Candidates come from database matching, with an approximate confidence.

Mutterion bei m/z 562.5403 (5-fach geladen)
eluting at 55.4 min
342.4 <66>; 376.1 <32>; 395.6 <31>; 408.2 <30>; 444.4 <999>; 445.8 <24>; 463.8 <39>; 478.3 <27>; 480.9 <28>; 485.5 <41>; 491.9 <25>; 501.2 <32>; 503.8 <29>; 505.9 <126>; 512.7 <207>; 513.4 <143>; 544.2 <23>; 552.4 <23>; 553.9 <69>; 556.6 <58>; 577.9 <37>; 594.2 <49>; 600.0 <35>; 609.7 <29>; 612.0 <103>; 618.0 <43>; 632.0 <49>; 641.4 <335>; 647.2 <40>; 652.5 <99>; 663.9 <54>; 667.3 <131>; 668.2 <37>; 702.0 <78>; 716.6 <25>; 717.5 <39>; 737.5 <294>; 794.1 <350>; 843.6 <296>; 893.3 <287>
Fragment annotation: y4²⁺ = 444.4, y7²⁺ = 612.0, b3 = 501.2, b11²⁺ = 702.0, b12²⁺ = 737.5, b13²⁺ = 794.1, b14²⁺ = 843.6, b15²⁺ = 893.3, b16³⁺ = 641.4, b10²⁺ or y14³⁺ = 652.5
Candidate: [TMT6plex]-GVDRTPYLGDVAIVVHPGK[TMT6plex]K[TMT6plex]
How sure: 0.99
Alternative assignments: n/a
Modifications: a TMT 6/10/11-plex tag on the N-terminus, a TMT 6/10/11-plex tag on K19 and a TMT 6/10/11-plex tag on K20; Formula: C120[13C]12H217N30[15N]3O33; Matched intensity: 64%

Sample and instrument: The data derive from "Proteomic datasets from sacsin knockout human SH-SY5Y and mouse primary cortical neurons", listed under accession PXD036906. The biological material was derived from Mus musculus. The enzyme used for digestion was trypsin. Ions fragmented via CID. Fragment masses are of low resolution, good to about 0.5 m/z.